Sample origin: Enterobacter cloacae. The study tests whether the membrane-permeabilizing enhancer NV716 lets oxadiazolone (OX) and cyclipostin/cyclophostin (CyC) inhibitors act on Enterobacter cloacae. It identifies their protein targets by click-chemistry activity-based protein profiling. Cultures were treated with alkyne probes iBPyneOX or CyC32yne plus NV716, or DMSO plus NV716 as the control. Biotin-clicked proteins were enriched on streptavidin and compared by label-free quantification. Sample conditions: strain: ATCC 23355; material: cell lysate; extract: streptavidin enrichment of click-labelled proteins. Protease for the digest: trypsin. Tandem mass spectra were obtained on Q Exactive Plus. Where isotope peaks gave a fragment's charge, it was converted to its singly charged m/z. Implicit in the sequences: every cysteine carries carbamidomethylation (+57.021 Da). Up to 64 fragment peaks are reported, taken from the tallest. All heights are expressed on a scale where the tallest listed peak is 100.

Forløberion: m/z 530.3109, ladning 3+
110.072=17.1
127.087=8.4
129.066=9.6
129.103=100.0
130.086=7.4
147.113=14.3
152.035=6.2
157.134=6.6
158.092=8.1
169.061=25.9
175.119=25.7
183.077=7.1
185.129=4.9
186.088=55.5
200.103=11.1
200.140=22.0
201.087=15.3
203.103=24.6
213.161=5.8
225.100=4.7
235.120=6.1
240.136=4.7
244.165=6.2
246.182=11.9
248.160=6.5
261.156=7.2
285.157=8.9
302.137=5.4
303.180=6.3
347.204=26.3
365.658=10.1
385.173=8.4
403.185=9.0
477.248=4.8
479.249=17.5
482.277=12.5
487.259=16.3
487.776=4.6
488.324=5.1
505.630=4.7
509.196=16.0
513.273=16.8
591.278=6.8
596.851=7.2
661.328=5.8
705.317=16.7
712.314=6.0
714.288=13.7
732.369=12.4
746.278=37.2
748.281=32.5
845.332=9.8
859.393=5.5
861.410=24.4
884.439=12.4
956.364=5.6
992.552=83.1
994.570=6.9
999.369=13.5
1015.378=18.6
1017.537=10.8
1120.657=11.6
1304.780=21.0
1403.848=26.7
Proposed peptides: {"GQVLAKPGS[Formyl]IKPHTK": "fair, 70%", "GQVLAKPGSIK[Formyl]PHTK": "speculative, 15%"}
Observed mass: 1587.911 Da
Labelled peaks, assuming the first:
110.072=17.1 (Imm-H)
127.087=8.4 (?)
129.066=9.6 (?)
129.103=100.0 (y1-H2O)
130.086=7.4 (y1-NH3)
147.113=14.3 (y1)
152.035=6.2 (?)
157.134=6.6 (?)
158.092=8.1 (a2)
169.061=25.9 (b2-NH3)
175.119=25.7 (?)
183.077=7.1 (?)
185.129=4.9 (?)
186.088=55.5 (b2)
200.103=11.1 (?)
200.140=22.0 (?)
201.087=15.3 (?)
203.103=24.6 (?)
213.161=5.8 (?)
225.100=4.7 (?)
235.120=6.1 (?)
240.136=4.7 (?)
244.165=6.2 (?)
246.182=11.9 (?)
248.160=6.5 (y2)
261.156=7.2 (?)
285.157=8.9 (b3)
302.137=5.4 (?)
303.180=6.3 (?)
347.204=26.3 (?)
365.658=10.1 (?)
385.173=8.4 (?)
403.185=9.0 (?)
477.248=4.8 (?)
479.249=17.5 (?)
482.277=12.5 (y4)
487.259=16.3 (?)
487.776=4.6 (y9-H2O++)
488.324=5.1 (?)
505.630=4.7 (?)
509.196=16.0 (?)
513.273=16.8 (?)
591.278=6.8 (?)
596.851=7.2 (?)
661.328=5.8 (?)
705.317=16.7 (?)
712.314=6.0 (?)
714.288=13.7 (?)
732.369=12.4 (?)
746.278=37.2 (?)
748.281=32.5 (?)
845.332=9.8 (?)
859.393=5.5 (?)
861.410=24.4 (?)
884.439=12.4 (?)
956.364=5.6 (?)
992.552=83.1 (y9)
994.570=6.9 (?)
999.369=13.5 (?)
1015.378=18.6 (?)
1017.537=10.8 (?)
1120.657=11.6 (y10)
1304.780=21.0 (y12)
1403.848=26.7 (y13)